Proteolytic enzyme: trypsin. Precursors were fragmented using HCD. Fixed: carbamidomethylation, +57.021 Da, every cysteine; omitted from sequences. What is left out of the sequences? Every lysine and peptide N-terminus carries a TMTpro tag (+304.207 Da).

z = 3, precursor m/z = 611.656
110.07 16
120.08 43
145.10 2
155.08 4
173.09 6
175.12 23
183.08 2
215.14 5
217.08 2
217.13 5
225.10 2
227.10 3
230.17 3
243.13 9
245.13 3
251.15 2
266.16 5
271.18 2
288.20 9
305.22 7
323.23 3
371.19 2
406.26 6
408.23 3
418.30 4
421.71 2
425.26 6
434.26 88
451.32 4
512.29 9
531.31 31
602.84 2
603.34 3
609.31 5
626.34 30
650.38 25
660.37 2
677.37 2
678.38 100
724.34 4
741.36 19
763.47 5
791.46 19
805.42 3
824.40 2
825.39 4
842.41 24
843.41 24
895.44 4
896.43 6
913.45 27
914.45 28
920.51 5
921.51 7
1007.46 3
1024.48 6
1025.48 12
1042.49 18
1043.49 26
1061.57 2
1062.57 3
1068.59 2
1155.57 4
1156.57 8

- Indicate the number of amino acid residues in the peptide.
  Length: 13 residues.

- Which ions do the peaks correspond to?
  175.12 (y1 +R), 288.20 (y2 +L), 425.26 (y3 +H), 512.29 (y4 +S), 626.34 (y5 +N), 741.36 (y6 +D), 371.19 (y6 2+), 842.41 (y7 +T), 421.71 (y7 2+), 913.45 (y8 +A), 1042.49 (y9 +E), 1155.57 (y10 +L), 434.26 (b1 +E), 531.31 (b2 +P), 678.38 (b3 +F), 791.46 (b4 +L), 920.51 (b5 +E), 271.18 (y2-NH3), 408.23 (y3-NH3), 609.31 (y5-NH3), 724.34 (y6-NH3), 824.40 (y7-H2O), 825.39 (y7-NH3), 895.44 (y8-H2O), 896.43 (y8-NH3), 1024.48 (y9-H2O), 660.37 (b3-H2O), 406.26 (a1), 650.38 (a3), 763.47 (a4), 145.10 (AT-CO internal), 155.08 (AT-H2O internal), 173.09 (AT internal), 215.14 (LE-CO internal), 217.08 (TD internal), 217.13 (PF-CO internal), 225.10 (SH internal), 243.13 (LE internal), 245.13 (PF internal), 251.15 (HL internal), 110.07 (imm(H)), 120.08 (imm(F)), 305.22 (tag ion), 843.41 (y7 isotope), 914.45 (y8 isotope)

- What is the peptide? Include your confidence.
  EPFLEATDNSHLR (prob. 99%)

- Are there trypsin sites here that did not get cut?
  No missed cleavages.

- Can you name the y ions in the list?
  y1, y2, y3, y4, y5, y6, y7, y8, y9 and y10.

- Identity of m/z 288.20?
  It is y2 at m/z 288.20: the last 2 residues (LR), charge 1+.

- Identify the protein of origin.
  Squalene monooxygenase (SQLE, Q14534), residues 374 to 386.